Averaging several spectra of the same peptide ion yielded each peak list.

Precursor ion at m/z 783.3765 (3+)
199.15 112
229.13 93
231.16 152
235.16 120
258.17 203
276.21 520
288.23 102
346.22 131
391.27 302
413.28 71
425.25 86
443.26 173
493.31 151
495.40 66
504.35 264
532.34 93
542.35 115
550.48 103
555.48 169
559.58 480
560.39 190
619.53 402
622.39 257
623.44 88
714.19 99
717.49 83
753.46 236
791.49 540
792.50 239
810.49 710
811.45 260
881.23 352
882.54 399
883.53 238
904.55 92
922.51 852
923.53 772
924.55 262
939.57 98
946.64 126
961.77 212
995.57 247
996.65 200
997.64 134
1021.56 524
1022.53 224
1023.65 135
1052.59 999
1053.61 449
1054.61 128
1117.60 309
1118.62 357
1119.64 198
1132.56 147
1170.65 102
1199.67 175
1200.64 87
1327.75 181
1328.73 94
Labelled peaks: 276.21 y2 +EK, 391.27 y3 +D, 504.35 y4 +I, 619.53 y5 +D, 791.49 y7 +TA, 922.51 y8 +M, 1021.56 y9 +V, 493.31 b4, 622.39 b5 +E, 753.46 b6 +M, 810.49 b7 +G, 1052.59 b9 +LE, 1199.67 b10 +F, 1327.75 b11 +Q, 714.19 b12++ +V, 258.17 y2-H2O, 904.55 y8-H2O, 1132.56 y10-NH3, 623.44 b5 isotope, 792.50 y7 isotope, 811.45 b7 isotope, 1022.53 y9 isotope, 1053.61 b9 isotope, 1200.64 b10 isotope, 1328.73 b11 isotope
ID: HILEEMGLEFQVMTADIDEK
Certainty: very strong, 99%
Intensity explained: 55%

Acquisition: The sample material stems from Zea mays. Peptide fragmentation: HCD. Expect fragment mass errors of up to 0.5 m/z.